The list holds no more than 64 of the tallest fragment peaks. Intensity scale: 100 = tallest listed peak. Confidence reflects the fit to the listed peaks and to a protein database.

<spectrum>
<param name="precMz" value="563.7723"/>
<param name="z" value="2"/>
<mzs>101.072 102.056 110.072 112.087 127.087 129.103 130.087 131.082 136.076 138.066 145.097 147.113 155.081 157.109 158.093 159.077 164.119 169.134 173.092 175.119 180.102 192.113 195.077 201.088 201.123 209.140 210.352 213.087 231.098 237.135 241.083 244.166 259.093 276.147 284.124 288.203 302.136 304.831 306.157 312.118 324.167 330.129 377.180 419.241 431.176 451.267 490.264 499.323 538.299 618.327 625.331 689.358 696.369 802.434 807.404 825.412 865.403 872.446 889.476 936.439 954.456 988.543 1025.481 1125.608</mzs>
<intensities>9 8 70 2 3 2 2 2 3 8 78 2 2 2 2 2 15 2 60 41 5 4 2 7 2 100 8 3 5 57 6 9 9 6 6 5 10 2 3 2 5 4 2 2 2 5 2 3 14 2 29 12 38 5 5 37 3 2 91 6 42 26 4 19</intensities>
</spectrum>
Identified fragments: imm E at 102.056, imm R-NH3 at 112.087, internal AS-CO at 131.082, imm Y at 136.076, a2 at 145.097, b2-H2O at 155.081, y1-H2O at 157.109, y1-NH3 at 158.093, internal AS at 159.077, b2 at 173.092, y1 at 175.119, internal AE at 201.088, internal EE-CO at 231.098, internal EE-H2O at 241.083, internal EE at 259.093, b3-H2O at 284.124, y2 at 288.203, b3 at 302.136, internal AEE-H2O at 312.118, internal AEE at 330.129, b4 at 431.176, y3 at 451.267, y4 at 538.299, y5 at 625.331, y6 at 696.369, y7-H2O at 807.404, y7 at 825.412, y8-H2O at 936.439, y8 at 954.456
Best hit: TAEEASSYIR
Estimated probability: 99%
Mods: none | Precursor error: -0.2 ppm | Share of listed intensity explained: 47% | Cleavages seen: 8 of 9 | Protein's organism: Bacillus subtilis | Observed mass: 1125.530 Da

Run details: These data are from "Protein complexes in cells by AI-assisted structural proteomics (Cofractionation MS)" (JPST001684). Sample organism: Bacillus subtilis subsp. subtilis str. 168. Sample details: strain: 168. The protease here was trypsin. Recorded on Q Exactive.